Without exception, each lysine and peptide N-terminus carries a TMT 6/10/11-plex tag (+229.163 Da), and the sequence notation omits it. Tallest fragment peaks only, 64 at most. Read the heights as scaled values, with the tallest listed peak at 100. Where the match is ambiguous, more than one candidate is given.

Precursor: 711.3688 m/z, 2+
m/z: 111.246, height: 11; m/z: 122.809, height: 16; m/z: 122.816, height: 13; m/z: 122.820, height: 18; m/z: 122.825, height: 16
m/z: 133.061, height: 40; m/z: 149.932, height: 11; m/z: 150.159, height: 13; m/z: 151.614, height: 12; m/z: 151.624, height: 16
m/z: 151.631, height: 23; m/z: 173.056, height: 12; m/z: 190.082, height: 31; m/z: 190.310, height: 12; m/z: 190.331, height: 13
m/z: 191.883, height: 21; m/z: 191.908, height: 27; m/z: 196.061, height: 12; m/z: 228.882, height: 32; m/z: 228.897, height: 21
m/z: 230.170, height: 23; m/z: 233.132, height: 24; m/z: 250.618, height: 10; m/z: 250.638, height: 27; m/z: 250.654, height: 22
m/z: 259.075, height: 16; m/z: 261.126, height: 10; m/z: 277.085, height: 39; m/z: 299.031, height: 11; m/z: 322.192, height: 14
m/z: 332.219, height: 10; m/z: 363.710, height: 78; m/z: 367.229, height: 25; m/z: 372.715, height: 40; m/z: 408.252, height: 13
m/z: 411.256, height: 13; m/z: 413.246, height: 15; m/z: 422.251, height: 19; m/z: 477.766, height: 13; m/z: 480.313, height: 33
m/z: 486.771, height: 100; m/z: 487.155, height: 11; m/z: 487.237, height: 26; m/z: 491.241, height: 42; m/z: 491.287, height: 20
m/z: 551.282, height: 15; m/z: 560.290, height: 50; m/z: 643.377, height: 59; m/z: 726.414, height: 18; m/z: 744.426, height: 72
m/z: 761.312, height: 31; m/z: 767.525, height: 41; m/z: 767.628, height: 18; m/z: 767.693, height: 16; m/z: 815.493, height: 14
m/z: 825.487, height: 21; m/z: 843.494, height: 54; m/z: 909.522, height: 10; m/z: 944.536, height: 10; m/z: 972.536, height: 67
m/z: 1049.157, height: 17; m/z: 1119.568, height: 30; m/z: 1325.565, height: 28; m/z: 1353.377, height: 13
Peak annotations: 133.061 -> y1+ +N | 190.082 -> y2+ +G | 367.229 -> b1+ +H | 480.313 -> b2+ +L | 643.377 -> b3+ +Y | 744.426 -> b4+ +T | 843.494 -> b5+ +V | 422.251 -> b5++ | 972.536 -> b6+ +E | 486.771 -> b6++ | 1119.568 -> b7+ +M(+15.99) | 560.290 -> b7++ | 173.056 -> y2-NH3+ | 726.414 -> b4-H2O+ | 825.487 -> b5-H2O+ | 413.246 -> b5-H2O++ | 477.766 -> b6-H2O++ | 551.282 -> b7-H2O++ | 815.493 -> a5+ | 944.536 -> a6+ | 233.132 -> int. M(+15.99)L-CO | 259.075 -> int. EM(+15.99)-H2O | 261.126 -> int. M(+15.99)L | 277.085 -> int. EM(+15.99) | 230.170 -> whole tag
Candidate: HLYTVEM(+15.99)LGN (0.99)
Chemical formula: C60[13C]4H101N14[15N]O19S
Precursor neutral mass: 1420.723 Da
Termini: one end was not made by the enzyme

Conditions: The sample comes from Lacticaseibacillus rhamnosus. Experimental condition: strain: BS-Pro-8 (KCTC 15876BP); material: bacterial vesicles (extracellular vesicles and cell-derived vesicles, pooled); method: TMT 6-plex, nano-LC C18, Orbitrap Exploris 480; tmt channels: extracellular vesicles and cell-derived vesicles. Enzyme: trypsin. Frag. method: HCD.